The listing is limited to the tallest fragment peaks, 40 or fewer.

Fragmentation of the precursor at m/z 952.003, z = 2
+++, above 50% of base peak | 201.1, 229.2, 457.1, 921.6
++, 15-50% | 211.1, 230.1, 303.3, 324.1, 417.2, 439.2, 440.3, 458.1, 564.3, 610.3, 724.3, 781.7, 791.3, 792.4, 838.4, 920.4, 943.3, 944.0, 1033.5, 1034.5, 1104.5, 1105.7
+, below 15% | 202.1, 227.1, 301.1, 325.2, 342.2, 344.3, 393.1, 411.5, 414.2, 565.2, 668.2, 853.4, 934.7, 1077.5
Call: EVLDIDNAIENIFNKR, very strong
Chemical formula: C83H135N23O28 | Calculated monoisotopic mass: 1901.9847 Da | Intensity explained: 57% | Bonds covered: 10 of 15 | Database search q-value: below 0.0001 | Protein match: Alkaline phosphatase 3 (phoB, P19405) | Position in protein: 394-409 | Species: Bacillus subtilis
Peak assignments: 201.1 = a(2); 211.1 = b(2)-H2O; 229.2 = b(2); 324.1 = b(3)-H2O; 342.2 = b(3); 417.2 = y(3); 439.2 = b(4)-H2O; 457.1 = b(4); 564.3 = y(4); 565.2 = y(4) iso1; 610.3 = y(10)^2+; 724.3 = y(12)^2+; 791.3 = y(6); 838.4 = y(14)^2+; 853.4 = b(8)-NH3; 920.4 = y(7); 1033.5 = y(8); 1104.5 = y(9)

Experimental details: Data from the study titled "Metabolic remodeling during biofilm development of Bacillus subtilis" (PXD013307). The sample analysed here came from Bacillus subtilis subsp. subtilis NCIB 3610 = ATCC 6051 = DSM 10. Sample details: strain: NCIB 3610; material: pellicle biofilm cells; time: 28 h. Enzyme: trypsin. Peptides were fragmented with HCD. Fragments were measured at unit resolution, so match them within 0.5 m/z.